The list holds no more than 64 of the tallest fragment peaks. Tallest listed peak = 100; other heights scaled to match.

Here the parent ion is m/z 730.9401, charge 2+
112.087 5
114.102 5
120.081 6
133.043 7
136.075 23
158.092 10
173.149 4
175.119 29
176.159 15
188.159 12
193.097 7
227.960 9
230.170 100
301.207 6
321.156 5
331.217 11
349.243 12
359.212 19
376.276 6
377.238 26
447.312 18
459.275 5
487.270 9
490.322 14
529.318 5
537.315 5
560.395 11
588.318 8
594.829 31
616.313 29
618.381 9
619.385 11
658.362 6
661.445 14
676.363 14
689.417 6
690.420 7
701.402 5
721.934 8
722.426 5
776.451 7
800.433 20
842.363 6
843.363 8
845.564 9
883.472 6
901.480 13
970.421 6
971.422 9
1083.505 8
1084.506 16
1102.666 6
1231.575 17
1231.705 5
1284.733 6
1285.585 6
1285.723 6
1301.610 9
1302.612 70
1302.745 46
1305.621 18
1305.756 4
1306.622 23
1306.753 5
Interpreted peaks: 376.276 (y1 +K(+229.16)), 447.312 (y2 +A), 560.395 (y3 +L), 661.445 (y4 +T), 845.564 (y6 +LA), 1102.666 (y8 +QE), 359.212 (b1 +(+229.16)-Q(+0.98)), 487.270 (b2 +Q), 616.313 (b3 +E), 800.433 (b5 +LA), 901.480 (b6 +T), 883.472 (b6-H2O), 331.217 (a1), 459.275 (a2), 588.318 (a3), 721.934 (p-H2O^2), 722.426 (p-NH3^2), 230.170 (intact tag)
Candidate: (+229.16)-Q(+0.98)QELATLAK(+229.16)
ID confidence: 99%
Could also be: nothing close
PTMs: a TMT 6/10/11-plex tag on the N-terminus, deamidation on Q1 and a TMT 6/10/11-plex tag on K9
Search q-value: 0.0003
Protein match: Glutamate dehydrogenase, mitochondrial (Gdh, P54385)
Neutral mass: 1459.866 Da
Residues the ladder does not order: L4-A5

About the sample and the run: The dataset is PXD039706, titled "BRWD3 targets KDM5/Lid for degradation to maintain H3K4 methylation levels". The sample derives from Drosophila melanogaster. The peptides result from digestion with trypsin. Run on Orbitrap Fusion, fragmented with HCD.